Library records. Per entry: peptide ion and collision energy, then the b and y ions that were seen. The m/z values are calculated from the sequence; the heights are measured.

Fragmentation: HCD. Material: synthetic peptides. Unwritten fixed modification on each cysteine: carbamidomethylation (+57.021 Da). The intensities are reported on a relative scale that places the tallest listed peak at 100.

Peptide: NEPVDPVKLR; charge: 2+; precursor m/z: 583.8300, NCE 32
```
[175.119,3%] <y1>
[244.093,16%] <b2>
[288.203,2%] <y2>
[306.713,5%] <y5^2>
[341.146,4%] <b3>
[364.227,6%] <y6^2>
[413.761,2%] <y7^2>
[416.298,2%] <y3>
[440.214,1%] <b4>
[462.287,100%] <y8^2>
[515.366,1%] <y4>
[526.809,2%] <y9^2>
[555.241,1%] <b5>
[612.419,60%] <y5>
[727.446,26%] <y6>
[826.515,9%] <y7>
[923.567,55%] <y8>
```

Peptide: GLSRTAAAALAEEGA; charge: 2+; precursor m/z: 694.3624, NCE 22
```
[147.076,14%] <y2>
[171.113,1%] <b2>
[276.119,48%] <y3>
[364.706,1%] <b8^2>
[400.225,13%] <b9^2>
[405.162,35%] <y4>
[414.246,3%] <b4>
[456.767,50%] <b10^2>
[476.199,50%] <y5>
[492.285,85%] <b11^2>
[515.294,3%] <b5>
[556.807,100%] <b12^2>
[586.331,16%] <b6>
[589.283,31%] <y6>
[609.310,2%] <y13^2>
[621.328,97%] <b13^2>
[649.839,47%] <b14^2>
[657.368,23%] <b7>
[660.320,18%] <y7>
[728.405,36%] <b8>
[731.357,9%] <y8>
[799.442,57%] <b9>
[802.394,5%] <y9>
[912.526,87%] <b10>
[983.563,68%] <b11>
[1112.606,51%] <b12>
[1217.612,1%] <y13>
[1241.648,4%] <b13>
```

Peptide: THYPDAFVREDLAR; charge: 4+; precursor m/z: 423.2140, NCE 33
```
[175.119,30%] <y1>
[239.114,38%] <b2>
[246.156,8%] <y2>
[307.632,2%] <b5^2>
[335.854,1%] <y8^3>
[359.240,20%] <y3>
[380.209,15%] <y6^2>
[402.177,62%] <b3>
[429.743,100%] <y7^2>
[474.267,4%] <y4>
[499.230,1%] <b4>
[503.277,62%] <y8^2>
[538.796,28%] <y9^2>
[596.309,8%] <y10^2>
[603.310,9%] <y5>
[614.257,11%] <b5>
[644.836,1%] <y11^2>
```

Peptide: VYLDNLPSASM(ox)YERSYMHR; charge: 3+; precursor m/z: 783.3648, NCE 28
```
[175.119,6%] <y1>
[263.139,23%] <b2>
[376.223,1%] <b3>
[491.250,1%] <b4>
[605.293,3%] <b5>
[718.377,6%] <b6>
[767.332,4%] <y12^2>
[815.859,100%] <y13^2>
[872.401,11%] <y14^2>
[929.422,18%] <y15^2>
[986.936,38%] <y16^2>
[1043.478,43%] <y17^2>
[1125.009,3%] <y18^2>
```

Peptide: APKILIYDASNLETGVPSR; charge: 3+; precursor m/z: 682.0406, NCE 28
```
[169.097,3%] <b2>
[175.119,5%] <y1>
[180.106,2%] <y3^2>
[258.150,2%] <y5^2>
[262.151,3%] <y2>
[297.192,5%] <b3>
[308.674,2%] <y6^2>
[359.204,79%] <y3>
[400.257,2%] <b7^2>
[410.276,9%] <b4>
[457.771,9%] <b8^2>
[458.272,14%] <y4>
[493.289,5%] <b9^2>
[515.294,54%] <y5>
[523.360,15%] <b5>
[536.805,2%] <b10^2>
[593.827,10%] <b11^2>
[616.341,100%] <y6>
[636.444,24%] <b6>
[650.369,8%] <b12^2>
[714.890,4%] <b13^2>
[745.384,95%] <y7>
[765.414,2%] <b14^2>
[799.508,7%] <b7>
[858.468,21%] <y8>
[914.535,14%] <b8>
[972.511,12%] <y9>
[985.572,11%] <b9>
[1059.543,7%] <y10>
[1072.604,10%] <b10>
[1130.580,3%] <y11>
[1186.647,18%] <b11>
[1299.731,4%] <b12>
[1428.773,2%] <b13>
```

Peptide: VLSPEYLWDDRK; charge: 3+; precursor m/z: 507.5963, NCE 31
```
[147.113,5%] <y1>
[152.111,2%] <y2^2>
[209.624,1%] <y3^2>
[213.160,41%] <b2>
[300.192,6%] <b3>
[303.214,18%] <y2>
[360.177,4%] <y5^2>
[416.719,4%] <y6^2>
[418.241,25%] <y3>
[498.251,11%] <y7^2>
[526.287,1%] <b5>
[533.268,24%] <y4>
[562.772,11%] <y8^2>
[611.299,90%] <y9^2>
[654.815,100%] <y10^2>
[689.350,2%] <b6>
[711.357,11%] <y11^2>
[719.347,55%] <y5>
[802.435,1%] <b7>
[832.431,31%] <y6>
[995.495,25%] <y7>
[1124.537,14%] <y8>
[1221.590,4%] <y9>
```

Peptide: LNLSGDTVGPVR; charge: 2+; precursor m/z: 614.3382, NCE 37
```
[175.119,13%] <y1>
[228.134,93%] <b2>
[274.187,1%] <y2>
[341.218,6%] <b3>
[371.240,7%] <y3>
[428.262,32%] <y4>
[527.330,14%] <y5>
[628.378,53%] <y6>
[743.405,11%] <y7>
[800.415,56%] <b8>
[800.426,56%] <y8>
[857.436,1%] <b9>
[887.458,100%] <y9>
[1000.542,44%] <y10>
[1114.585,8%] <y11>
```

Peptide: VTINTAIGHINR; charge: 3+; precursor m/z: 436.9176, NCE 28
```
[175.119,64%] <y1>
[201.123,42%] <b2>
[355.209,18%] <y6^2>
[402.246,20%] <y3>
[441.251,35%] <y8^2>
[498.273,68%] <y9^2>
[539.305,19%] <y4>
[554.815,35%] <y10^2>
[596.326,100%] <y5>
[605.339,55%] <y11^2>
[709.410,54%] <y6>
[780.448,36%] <y7>
[881.495,24%] <y8>
[995.538,34%] <y9>
```

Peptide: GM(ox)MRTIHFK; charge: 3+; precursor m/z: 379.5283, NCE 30
```
[147.113,62%] <y1>
[205.064,15%] <b2>
[216.124,19%] <y3^2>
[246.607,2%] <b4^2>
[294.181,70%] <y2>
[401.240,15%] <y6^2>
[422.202,5%] <b7^2>
[431.240,45%] <y3>
[466.760,100%] <y7^2>
[492.206,5%] <b4>
[540.278,7%] <y8^2>
[544.324,4%] <y4>
[593.253,14%] <b5>
[645.372,7%] <y5>
[706.337,11%] <b6>
```

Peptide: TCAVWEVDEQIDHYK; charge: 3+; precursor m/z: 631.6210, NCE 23
```
[147.113,3%] <y1>
[262.086,34%] <b2>
[310.176,2%] <y2>
[333.123,15%] <b3>
[432.191,9%] <b4>
[447.235,2%] <y3>
[524.241,2%] <y8^2>
[562.262,2%] <y4>
[573.775,6%] <y9^2>
[618.270,2%] <b5>
[638.296,5%] <y10^2>
[675.346,2%] <y5>
[731.336,43%] <y11^2>
[747.313,5%] <b6>
[780.870,27%] <y12^2>
[803.405,4%] <y6>
[816.389,100%] <y13^2>
[896.404,14%] <y14^2>
[932.447,3%] <y7>
[1047.474,8%] <y8>
[1146.543,5%] <y9>
[1461.664,1%] <y11>
```

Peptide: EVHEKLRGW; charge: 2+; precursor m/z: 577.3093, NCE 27
```
[205.097,2%] <y1>
[229.118,2%] <b2>
[262.119,1%] <y2>
[366.177,16%] <b3>
[418.220,6%] <y3>
[446.754,7%] <b7^2>
[463.254,100%] <y7^2>
[475.264,7%] <b8^2>
[495.220,7%] <b4>
[512.788,21%] <y8^2>
[531.304,11%] <y4>
[623.315,3%] <b5>
[659.399,20%] <y5>
[736.399,2%] <b6>
[788.441,30%] <y6>
[925.500,11%] <y7>
```